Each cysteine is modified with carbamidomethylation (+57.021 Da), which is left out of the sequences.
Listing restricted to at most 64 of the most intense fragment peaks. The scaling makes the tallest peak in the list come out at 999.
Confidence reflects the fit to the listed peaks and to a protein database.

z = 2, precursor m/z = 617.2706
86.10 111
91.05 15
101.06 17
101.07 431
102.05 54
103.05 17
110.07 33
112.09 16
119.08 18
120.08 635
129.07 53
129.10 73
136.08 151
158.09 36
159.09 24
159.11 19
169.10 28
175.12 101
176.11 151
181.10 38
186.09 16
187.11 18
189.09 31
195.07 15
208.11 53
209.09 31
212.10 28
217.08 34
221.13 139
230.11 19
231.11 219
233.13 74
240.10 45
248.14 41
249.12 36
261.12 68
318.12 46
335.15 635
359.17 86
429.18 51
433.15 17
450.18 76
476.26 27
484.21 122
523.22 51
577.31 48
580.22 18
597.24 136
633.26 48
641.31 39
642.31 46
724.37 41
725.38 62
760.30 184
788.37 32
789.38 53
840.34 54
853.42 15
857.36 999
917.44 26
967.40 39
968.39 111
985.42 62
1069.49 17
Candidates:
1. FTQPYFDCR 0.99
Mods: only the fixed ones | Molecular formula: C56H76N14O16S | Calculated monoisotopic mass: 1232.5284 Da | Matched intensity: 77% | Bonds covered: 7 of 8 | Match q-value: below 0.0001 | Source protein: GPR158/179 extracellular domain-containing protein (MEDL_55765, A0A8S3UBG0) | Position in protein: 248-256 | Organism: Mytilus edulis | Neutral mass: 1232.527 Da | Order not fixed by the main ion series: F1-T2
Marked peaks:
* 857.36 = y6
* 120.08 = immonium F
* 335.15 = y2
* 101.07 = immonium Q
* 231.11 = b2-H2O
* 760.30 = y5
* 136.08 = immonium Y
* 221.13 = a2
* 597.24 = y4
* 484.21 = y7-H2O++
* 968.39 = y7-NH3
* 175.12 = y1
* 359.17 = b3-H2O
* 450.18 = y3
* 233.13 = int(PY-CO)
* 261.12 = int(PY)
* 985.42 = y7
* 840.34 = y6-NH3
* 429.18 = y6++
* 523.22 = int(PYFD)
* 318.12 = y2-NH3
* 967.40 = y7-H2O
* 158.09 = y1-NH3
* 249.12 = b2
* 212.10 = int(TQ-H2O)
* 230.11 = int(TQ)
* 580.22 = y4-NH3
* 433.15 = y3-NH3
* 112.09 = immonium R-NH3

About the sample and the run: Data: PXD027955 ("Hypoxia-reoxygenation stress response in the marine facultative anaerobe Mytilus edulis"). This one is from Mytilus edulis. Sample conditions: material: digestive gland mitochondria; extract: phosphoprotein enrichment; treatment: normoxic control. For digestion, trypsin was used. MS used: Q Exactive.